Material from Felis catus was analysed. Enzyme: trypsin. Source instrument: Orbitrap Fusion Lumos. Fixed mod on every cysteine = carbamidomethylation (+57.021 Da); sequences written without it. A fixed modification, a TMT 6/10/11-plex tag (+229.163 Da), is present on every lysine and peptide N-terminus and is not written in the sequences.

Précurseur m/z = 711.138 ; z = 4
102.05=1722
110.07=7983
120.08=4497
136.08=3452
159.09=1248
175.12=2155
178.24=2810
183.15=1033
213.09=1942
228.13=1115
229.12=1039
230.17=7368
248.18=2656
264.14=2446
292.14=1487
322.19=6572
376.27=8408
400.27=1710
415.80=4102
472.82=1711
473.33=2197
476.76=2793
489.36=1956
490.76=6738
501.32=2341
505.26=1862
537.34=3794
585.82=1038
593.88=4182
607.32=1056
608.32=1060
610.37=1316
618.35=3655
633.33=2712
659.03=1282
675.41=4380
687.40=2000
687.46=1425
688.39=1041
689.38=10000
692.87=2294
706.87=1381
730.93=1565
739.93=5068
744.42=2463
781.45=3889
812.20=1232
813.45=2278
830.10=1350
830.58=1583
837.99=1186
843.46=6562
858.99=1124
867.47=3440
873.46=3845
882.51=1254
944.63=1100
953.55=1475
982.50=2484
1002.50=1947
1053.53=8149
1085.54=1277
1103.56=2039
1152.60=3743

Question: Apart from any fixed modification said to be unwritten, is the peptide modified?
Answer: Yes, it bears oxidation on M10.

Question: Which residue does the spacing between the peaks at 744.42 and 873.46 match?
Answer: They sit 129.04 apart, and that matches glutamate (E) (residue mass 129.04).

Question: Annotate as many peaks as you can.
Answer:
y1 +K: 376.27
y3 +PK: 830.58
y3++: 415.80
y4 +N: 944.63
y4++: 472.82
y5++ +E: 537.34
y6++ +L: 593.88
y7++ +Y: 675.41
y8++ +E: 739.93
y9++ +M[+15.9949]: 813.45
b2 +GI: 400.27
b3 +T: 501.32
b4 +W: 687.40
b5 +G: 744.42
b6 +E: 873.46
b7 +E: 1002.50
b8 +T: 1103.56
y8-H2O++: 730.93
y9-CH4SO++: 781.45
b8-H2O: 1085.54
a3: 473.33
immonium E: 102.05
immonium Y: 136.08
immonium W: 159.09
tag ion: 230.17

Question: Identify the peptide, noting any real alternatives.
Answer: GITWGEETLM[+15.9949]EYLENPKK (prob. 99%)

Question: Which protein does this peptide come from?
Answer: Cytochrome c (CYCS, P62894, Bos taurus), residues 57 to 74; it is shared, with other genes numbering 1.

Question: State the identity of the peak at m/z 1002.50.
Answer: The peak at m/z 1002.50 is the ion b7, which here means the first 7 residues (GITWGEE), charge 1+.